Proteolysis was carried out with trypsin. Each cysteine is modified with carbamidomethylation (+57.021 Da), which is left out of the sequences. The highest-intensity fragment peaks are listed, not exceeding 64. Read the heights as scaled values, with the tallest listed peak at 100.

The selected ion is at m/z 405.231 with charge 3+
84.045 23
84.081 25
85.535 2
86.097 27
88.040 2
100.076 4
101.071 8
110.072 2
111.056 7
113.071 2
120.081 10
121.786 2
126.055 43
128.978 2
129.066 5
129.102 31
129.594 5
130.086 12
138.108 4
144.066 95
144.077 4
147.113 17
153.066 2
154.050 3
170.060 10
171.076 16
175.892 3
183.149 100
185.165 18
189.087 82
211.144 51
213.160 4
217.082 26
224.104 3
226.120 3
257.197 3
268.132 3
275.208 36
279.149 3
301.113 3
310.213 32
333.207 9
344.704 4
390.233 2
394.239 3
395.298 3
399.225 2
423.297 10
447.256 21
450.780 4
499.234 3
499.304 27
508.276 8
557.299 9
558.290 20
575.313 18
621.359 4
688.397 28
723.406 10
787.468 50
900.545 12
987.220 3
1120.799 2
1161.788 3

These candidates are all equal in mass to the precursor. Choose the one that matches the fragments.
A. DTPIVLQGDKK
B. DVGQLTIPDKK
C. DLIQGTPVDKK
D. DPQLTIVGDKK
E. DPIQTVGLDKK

Answer: A

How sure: high
Labelled peaks:
84.045  imm(Q-NH3)
84.081  imm(K-NH3)
86.097  imm(L/I)
88.040  a1
101.071  imm(Q)
129.102  y1-H2O
129.594  y2-NH3^2
130.086  y1-NH3
138.108  y2^2
147.113  y1
183.149  int PI-CO
185.165  int IV-CO
189.087  a2
211.144  int PI
213.160  int IV
217.082  b2
257.197  y2-H2O
275.208  y2
301.113  int QGD
310.213  int PIV
333.207  y9^3
344.704  y6^2
390.233  y3
394.239  y7^2
399.225  parent-H2O^3
423.297  int PIVL
447.256  y4
450.780  y8^2
499.304  y9^2
508.276  b5-H2O
557.299  y5-H2O
558.290  y5-NH3
575.313  y5
621.359  b6-H2O
688.397  y6
787.468  y7
900.545  y8